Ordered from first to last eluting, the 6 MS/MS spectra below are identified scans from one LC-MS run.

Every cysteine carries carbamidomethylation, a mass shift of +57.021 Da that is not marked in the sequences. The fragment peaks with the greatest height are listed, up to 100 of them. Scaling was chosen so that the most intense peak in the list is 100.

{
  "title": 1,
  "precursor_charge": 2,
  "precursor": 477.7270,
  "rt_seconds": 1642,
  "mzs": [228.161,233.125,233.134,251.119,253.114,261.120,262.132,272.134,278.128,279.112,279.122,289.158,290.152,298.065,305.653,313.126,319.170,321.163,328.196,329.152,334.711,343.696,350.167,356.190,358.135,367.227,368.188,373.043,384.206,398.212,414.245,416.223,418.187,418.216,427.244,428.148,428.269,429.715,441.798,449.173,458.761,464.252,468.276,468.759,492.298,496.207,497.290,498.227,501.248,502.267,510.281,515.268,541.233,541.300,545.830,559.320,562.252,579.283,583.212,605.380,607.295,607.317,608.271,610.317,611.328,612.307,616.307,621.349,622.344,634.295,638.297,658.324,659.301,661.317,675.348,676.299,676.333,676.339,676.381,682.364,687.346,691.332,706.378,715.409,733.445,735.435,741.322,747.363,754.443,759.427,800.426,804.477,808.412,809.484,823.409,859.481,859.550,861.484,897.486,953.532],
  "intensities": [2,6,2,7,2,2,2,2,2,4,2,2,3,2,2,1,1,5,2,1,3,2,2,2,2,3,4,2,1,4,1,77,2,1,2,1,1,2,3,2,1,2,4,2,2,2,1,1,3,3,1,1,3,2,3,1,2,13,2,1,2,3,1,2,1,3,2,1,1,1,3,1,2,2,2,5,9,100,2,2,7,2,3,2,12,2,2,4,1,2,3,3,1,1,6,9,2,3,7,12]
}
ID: MFPYPSGR
Probability: 0.99
Molecular formula: C44H63N11O11S
Fragment matches: 319.170 = y3; 416.223 = y4; 579.283 = y5; 290.152 = y5^2+; 676.339 = y6; 823.409 = y7; 279.112 = b2; 398.212 = y4-H2O; 562.252 = y5-NH3; 658.324 = y6-H2O; 659.301 = y6-NH3; 251.119 = a2; 261.120 = internal PY

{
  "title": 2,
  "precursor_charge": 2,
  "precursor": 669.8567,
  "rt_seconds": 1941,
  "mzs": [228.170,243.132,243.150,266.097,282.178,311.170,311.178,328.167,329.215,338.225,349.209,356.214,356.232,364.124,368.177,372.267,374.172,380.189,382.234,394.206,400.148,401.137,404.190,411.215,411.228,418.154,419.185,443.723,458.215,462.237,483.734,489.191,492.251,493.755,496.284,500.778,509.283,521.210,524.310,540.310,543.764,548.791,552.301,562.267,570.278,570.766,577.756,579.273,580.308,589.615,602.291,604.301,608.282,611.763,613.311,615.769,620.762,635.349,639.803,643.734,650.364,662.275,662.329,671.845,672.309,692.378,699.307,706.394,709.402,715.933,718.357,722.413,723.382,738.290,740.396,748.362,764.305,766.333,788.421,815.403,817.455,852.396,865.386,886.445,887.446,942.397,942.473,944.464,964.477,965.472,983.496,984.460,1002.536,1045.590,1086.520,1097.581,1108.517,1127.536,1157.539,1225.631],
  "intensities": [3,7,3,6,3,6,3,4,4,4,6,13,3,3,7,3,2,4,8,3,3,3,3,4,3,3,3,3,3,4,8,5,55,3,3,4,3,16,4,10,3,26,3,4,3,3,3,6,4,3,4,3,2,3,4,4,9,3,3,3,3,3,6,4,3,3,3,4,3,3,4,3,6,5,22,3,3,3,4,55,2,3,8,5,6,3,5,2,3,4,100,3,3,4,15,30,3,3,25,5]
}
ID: IELPAPNVTKPC
Probability: 0.99
Molecular formula: C59H99N15O18S
Fragment matches: 404.190 = y3; 604.301 = y5; 718.357 = y6; 815.403 = y7; 886.445 = y8; 443.723 = y8^2+; 983.496 = y9; 492.251 = y9^2+; 548.791 = y10^2+; 1225.631 = y11; 613.311 = y11^2+; 243.132 = b2; 356.214 = b3; 524.310 = b5; 965.472 = y9-H2O; 483.734 = y9-NH3^2+; 817.455 = b8-NH3; 1045.590 = b10-H2O; 282.178 = internal LPA; 311.170 = internal PNV; 329.215 = internal VTK; 380.189 = internal PAPN; 540.310 = internal PNVTK; 580.308 = internal PAPNVT

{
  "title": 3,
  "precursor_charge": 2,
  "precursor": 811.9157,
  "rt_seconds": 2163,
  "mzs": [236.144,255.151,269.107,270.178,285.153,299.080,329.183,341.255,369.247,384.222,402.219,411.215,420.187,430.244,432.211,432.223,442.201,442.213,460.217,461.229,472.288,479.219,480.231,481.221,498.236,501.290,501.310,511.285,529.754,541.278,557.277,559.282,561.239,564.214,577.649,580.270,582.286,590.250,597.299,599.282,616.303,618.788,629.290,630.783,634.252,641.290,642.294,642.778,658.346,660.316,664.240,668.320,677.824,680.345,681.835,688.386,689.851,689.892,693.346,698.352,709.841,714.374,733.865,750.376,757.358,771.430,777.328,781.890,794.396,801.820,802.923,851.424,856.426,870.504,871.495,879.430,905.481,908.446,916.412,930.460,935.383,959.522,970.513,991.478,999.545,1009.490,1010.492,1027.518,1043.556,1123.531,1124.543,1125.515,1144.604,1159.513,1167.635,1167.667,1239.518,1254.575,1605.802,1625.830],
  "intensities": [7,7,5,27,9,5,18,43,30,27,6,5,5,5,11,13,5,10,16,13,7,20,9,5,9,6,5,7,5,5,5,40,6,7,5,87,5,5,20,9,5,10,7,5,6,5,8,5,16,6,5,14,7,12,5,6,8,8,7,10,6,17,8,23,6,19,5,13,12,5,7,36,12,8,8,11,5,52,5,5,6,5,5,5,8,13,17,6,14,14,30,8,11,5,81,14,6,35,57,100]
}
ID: VGLVMNTGTGLTPHPE
Probability: 0.99
Molecular formula: C70H115N19O23S
Fragment matches: 479.219 = y4; 580.270 = y5; 693.346 = y6; 750.376 = y7; 851.424 = y8; 908.446 = y9; 1009.490 = y10; 1123.531 = y11; 1254.575 = y12; 733.865 = y14^2+; 270.178 = b3; 369.247 = b4; 930.460 = b10; 1043.556 = b11; 1144.604 = b12; 689.851 = b14^2+; 991.478 = y10-H2O; 618.788 = y12-H2O^2+; 668.320 = y13-H2O^2+; 597.299 = b6-NH3; 698.352 = b7-NH3; 856.426 = b9-NH3; 341.255 = a4; 802.923 = precursor-H2O^2+; 329.183 = internal GTGL

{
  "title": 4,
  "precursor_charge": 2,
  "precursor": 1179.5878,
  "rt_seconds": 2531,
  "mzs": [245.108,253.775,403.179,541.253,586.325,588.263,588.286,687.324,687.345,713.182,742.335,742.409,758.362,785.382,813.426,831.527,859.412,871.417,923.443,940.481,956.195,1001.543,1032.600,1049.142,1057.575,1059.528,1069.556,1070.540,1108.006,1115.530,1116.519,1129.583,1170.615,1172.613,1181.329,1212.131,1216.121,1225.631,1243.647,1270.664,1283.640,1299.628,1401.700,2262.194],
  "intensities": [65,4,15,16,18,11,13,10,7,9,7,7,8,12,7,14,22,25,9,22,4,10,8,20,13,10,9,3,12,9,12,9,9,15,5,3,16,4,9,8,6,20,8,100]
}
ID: VSTQDGVATVTLADPTTLNAASPE
Probability: 0.90
Molecular formula: C99H164N26O40
Fragment matches: 403.179 = y4; 1115.530 = y11; 1299.628 = y13; 588.263 = b6; 687.324 = b7; 758.362 = b8; 859.412 = b9; 1059.528 = b11; 1172.613 = b12; 1243.647 = b13; 940.481 = b10-H2O; 1225.631 = b13-H2O

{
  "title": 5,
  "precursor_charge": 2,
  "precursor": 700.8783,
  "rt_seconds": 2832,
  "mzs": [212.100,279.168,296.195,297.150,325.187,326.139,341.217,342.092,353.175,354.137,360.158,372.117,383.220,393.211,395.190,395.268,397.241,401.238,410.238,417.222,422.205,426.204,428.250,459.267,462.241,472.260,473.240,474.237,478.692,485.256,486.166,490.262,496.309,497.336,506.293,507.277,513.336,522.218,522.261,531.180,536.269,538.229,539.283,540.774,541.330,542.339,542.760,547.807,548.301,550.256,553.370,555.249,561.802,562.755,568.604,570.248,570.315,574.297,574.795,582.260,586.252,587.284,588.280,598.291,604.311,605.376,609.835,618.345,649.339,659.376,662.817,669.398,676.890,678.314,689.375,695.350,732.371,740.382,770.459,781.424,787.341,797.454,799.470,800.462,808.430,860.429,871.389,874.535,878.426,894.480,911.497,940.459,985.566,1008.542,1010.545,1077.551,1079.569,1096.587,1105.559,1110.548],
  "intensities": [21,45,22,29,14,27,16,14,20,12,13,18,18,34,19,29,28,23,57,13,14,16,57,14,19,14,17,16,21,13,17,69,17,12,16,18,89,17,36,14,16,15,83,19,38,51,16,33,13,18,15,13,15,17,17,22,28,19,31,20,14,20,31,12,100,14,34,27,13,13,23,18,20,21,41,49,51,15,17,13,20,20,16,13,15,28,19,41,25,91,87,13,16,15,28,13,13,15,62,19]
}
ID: VQSLIQQNPNLF
Probability: 0.99
Molecular formula: C63H101N17O19
Fragment matches: 279.168 = y2; 393.211 = y3; 490.262 = y4; 604.311 = y5; 732.371 = y6; 860.429 = y7; 428.250 = b4; 541.330 = b5; 669.398 = b6; 797.454 = b7; 911.497 = b8; 1008.542 = b9; 472.260 = y4-H2O; 473.240 = y4-NH3; 587.284 = y5-NH3; 297.150 = b3-H2O; 410.238 = b4-H2O; 894.480 = b8-NH3; 1105.559 = b10-NH3; 325.187 = internal PNL

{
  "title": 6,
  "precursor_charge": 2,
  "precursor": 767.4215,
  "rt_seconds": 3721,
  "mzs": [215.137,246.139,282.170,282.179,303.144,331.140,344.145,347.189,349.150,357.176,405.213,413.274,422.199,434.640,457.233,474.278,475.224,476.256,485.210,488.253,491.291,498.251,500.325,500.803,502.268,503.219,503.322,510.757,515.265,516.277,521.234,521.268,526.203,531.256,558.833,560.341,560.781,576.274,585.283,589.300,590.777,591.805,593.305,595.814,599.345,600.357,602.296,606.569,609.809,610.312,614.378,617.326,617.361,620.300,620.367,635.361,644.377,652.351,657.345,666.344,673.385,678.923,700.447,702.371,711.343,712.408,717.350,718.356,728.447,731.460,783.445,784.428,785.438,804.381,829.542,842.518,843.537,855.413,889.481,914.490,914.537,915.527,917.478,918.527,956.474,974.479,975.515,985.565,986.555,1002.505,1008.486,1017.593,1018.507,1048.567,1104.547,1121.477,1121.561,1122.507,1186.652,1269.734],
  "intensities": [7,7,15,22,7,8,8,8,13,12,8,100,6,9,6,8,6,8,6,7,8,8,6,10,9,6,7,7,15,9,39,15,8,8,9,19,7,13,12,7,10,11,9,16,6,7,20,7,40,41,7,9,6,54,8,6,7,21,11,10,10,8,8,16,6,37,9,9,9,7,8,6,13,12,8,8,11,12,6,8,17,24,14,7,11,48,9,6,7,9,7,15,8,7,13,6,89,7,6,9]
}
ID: VTSGGFAPSLGFPIAI
Probability: 0.90
Molecular formula: C73H112N16O20
Fragment matches: 413.274 = y4; 560.341 = y5; 617.361 = y6; 914.537 = y9; 985.565 = y10; 620.300 = b7; 717.350 = b8; 804.381 = b9; 917.478 = b10; 974.479 = b11; 1121.561 = b12; 531.256 = b6-H2O; 602.296 = b7-H2O; 956.474 = b11-H2O; 282.179 = internal PIA; 349.150 = internal SGGF; 405.213 = internal SLGF

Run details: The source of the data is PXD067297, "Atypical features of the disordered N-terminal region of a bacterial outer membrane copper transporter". Species of origin: Caulobacter vibrioides NA1000. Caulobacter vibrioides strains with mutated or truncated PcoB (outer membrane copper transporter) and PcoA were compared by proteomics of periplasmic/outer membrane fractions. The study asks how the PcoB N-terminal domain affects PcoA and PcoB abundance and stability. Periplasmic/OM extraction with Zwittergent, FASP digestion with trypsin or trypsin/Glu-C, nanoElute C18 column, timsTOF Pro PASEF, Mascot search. Recorded for this sample: strain: NA1000; medium: PYE. The protease here was trypsin. The data come from timsTOF Pro.